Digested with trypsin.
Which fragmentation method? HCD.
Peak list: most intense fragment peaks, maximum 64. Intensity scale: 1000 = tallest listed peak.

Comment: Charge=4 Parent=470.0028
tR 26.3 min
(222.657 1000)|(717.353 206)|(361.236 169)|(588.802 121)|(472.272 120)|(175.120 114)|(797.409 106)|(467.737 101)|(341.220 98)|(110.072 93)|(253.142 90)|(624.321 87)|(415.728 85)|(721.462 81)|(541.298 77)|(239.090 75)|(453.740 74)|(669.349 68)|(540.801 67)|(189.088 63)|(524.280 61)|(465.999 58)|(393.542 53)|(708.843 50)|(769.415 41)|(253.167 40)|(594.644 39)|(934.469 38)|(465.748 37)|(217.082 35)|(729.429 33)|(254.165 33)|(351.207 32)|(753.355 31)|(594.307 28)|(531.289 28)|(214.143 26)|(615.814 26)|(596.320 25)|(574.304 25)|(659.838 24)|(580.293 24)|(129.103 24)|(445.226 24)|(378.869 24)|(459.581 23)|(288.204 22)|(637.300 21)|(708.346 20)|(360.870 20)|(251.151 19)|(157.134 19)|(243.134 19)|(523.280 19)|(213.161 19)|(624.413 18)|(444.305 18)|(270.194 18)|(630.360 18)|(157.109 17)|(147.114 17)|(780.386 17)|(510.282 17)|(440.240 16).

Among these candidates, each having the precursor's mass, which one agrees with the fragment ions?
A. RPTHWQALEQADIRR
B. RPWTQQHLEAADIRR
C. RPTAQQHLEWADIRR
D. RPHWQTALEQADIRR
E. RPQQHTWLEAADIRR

RPWTQQHLEAADIRR (B). For the b and y ions, the match counts are 9 for A, 20 for B, 9 for C, 9 for D and 17 for E.

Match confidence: secure, 99%
Identified fragments:
imm(H): 110.07
y1-H2O: 157.11
y1: 175.12
y3-NH3 2+: 214.14
y3 2+: 222.66
int LE: 243.13
int HL: 251.15
b2: 254.17
int IR: 270.19
y6 2+: 351.21
y9 3+: 360.87
y7 2+: 415.73
b3: 440.24
y3: 444.31
prec-NH3 4+: 465.75
prec-NH3 4+ 13C: 466.00
b7 2+: 467.74
y8 2+: 472.27
b4-H2O: 523.28
b8 2+: 524.28
y9 2+: 540.80
y9 2+ 13C: 541.30
y14 3+: 574.30
b9-NH3 2+: 580.29
b9 2+: 588.80
y10-NH3 2+: 596.32
b10 2+: 624.32
b11 2+: 659.84
b5: 669.35
b12-H2O 2+: 708.35
b12-NH3 2+: 708.84
b12 2+: 717.35
a6: 769.42
b6-NH3: 780.39
b6: 797.41
b7: 934.47